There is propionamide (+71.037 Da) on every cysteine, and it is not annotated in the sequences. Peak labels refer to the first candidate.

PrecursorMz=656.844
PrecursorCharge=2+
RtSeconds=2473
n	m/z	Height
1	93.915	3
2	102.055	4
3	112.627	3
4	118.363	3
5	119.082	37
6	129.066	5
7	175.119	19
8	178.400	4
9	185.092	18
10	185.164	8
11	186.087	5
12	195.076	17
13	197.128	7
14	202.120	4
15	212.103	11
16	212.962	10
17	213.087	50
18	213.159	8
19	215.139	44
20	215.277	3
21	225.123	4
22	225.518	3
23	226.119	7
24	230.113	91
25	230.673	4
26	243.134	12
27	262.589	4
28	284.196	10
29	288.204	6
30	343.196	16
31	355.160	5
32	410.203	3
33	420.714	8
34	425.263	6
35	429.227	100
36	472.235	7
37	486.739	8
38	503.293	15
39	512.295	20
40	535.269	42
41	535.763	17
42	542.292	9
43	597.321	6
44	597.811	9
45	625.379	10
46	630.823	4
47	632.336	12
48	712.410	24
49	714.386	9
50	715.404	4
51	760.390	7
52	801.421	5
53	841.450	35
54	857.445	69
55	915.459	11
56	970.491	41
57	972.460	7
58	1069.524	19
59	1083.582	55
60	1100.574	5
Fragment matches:
175.119 → y1
288.204 → y2
425.263 → y3
512.295 → y4
625.379 → y5
712.410 → y6
841.450 → y7
970.491 → y8
1083.582 → y9
542.292 → y9++
230.113 → b2
343.196 → b3
472.235 → b4
597.321 → y10-H2O++
597.811 → y10-NH3++
212.103 → b2-H2O
213.087 → b2-NH3
202.120 → a2
102.055 → imm. E
Ranked matches: {"TQLEESISHLR": 0.99}
Mods: none
Chemical formula: C55H93N17O20
Theoretical neutral mass: 1311.6783 Da
Bond coverage: 9 of 10
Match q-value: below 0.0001
Observed mass: 1311.673 Da
Residues the ladder does not order: T1-Q2
Another precursor seems to contribute: ELPDPQESIQR, charge 2, m/z 656.33; its peaks: b2 243.134, y4 503.293, y5 632.336, y6 760.390, y7 857.445, y9 1069.524

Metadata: The sample was taken from Bos taurus. Experimental condition: strain: German Holstein; material: kidney cortex and medulla; medium: total mixed ration, 15% crude protein. The proteins had been digested by trypsin. Mass spectrometer used: Q Exactive HF.